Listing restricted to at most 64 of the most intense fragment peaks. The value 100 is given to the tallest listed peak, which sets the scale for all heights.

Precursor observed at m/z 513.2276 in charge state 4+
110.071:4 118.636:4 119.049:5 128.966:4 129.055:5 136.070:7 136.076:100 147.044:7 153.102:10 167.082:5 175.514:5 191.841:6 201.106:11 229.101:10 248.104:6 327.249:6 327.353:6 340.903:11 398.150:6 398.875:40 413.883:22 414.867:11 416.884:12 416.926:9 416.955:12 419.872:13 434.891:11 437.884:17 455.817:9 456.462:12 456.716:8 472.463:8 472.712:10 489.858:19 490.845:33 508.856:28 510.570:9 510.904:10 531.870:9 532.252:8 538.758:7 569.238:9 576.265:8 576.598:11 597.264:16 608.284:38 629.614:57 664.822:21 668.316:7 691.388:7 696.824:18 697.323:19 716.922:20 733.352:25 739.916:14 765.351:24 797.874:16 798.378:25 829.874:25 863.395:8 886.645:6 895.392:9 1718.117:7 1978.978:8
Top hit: YPMEHGVVRDWNDM[Oxidation]ER (0.90)
Modifications: oxidation on M14; Molecular formula: C87H128N26O28S2; Cleavages seen: 7 of 15; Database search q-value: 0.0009; Protein match: Beta-centractin (ACTR1B, P42025); Taxon: Homo sapiens; Residues whose order the peaks leave open: R9-R16
Fragment ions: 110.071 imm H; 136.076 imm Y; 398.150 int. MEH; 472.463 y15^4; 472.712 y15^4 13C; 510.570 y12^3; 510.904 y12^3 13C; 569.238 y8^2; 597.264 y14^3; 629.614 y15^3; 664.822 y11-CH4SO^2; 668.316 y10^2; 696.824 y11^2; 697.323 y11^2 13C; 733.352 y12-CH4SO^2; 765.351 y12^2; 797.874 y13-CH4SO^2; 798.378 y13-CH4SO^2 13C; 829.874 y13^2; 863.395 y14-CH4SO^2; 895.392 y14^2

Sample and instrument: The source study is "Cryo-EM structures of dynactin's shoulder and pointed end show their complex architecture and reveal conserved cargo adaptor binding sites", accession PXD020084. Sample source (organism): Homo sapiens. Recorded for this sample: run type: fraction series; material: purified dynactin complex from brain; treatment: BS3 crosslinking; dose: 1.5 mM BS3; time: 2 hours crosslinking at 4 °C; extract: strong cation exchange crosslink enrichment; fraction: SCX fractions 20-21. Proteins were cut into peptides with trypsin. The spectra were recorded on Orbitrap Fusion Lumos.